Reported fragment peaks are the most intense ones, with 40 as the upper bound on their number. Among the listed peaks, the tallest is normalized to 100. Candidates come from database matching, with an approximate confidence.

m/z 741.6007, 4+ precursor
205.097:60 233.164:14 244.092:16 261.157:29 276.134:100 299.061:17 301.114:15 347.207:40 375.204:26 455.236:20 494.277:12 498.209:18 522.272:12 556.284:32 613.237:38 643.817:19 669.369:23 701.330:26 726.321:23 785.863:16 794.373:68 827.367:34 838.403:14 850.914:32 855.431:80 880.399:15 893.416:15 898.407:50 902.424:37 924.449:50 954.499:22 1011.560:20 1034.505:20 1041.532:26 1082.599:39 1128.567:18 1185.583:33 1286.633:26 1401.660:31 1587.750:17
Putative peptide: unidentified
Measured neutral mass: 2962.374 Da

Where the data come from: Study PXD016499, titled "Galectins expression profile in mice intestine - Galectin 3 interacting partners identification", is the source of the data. The biological material was derived from Mus musculus. The study asks whether glycolipid- and galectin-driven (GL-Lect) endocytosis operates in mouse intestinal enterocytes. Galectins in jejunum enterocyte lysates were enriched with lactose beads and identified by MS. His-tagged galectin-3 bound to jejunum (versus PBS alone) was pulled down with Ni-NTA to identify its binding partners. Jejunum enterocyte lysates (Triton X-100/NP40); lactose-agarose pull-down with on-bead trypsin/LysC digestion, or Gal3-His Ni-NTA pull-down, SDS-PAGE band, in-gel digestion, StageTip desalting; nanoLC-MS/MS on Q Exactive HF-X or Orbitrap Fusion. Recorded for this sample: strain: C57BL/6; material: jejunum enterocytes. The digestion used trypsin. Precursor fragmentation: HCD.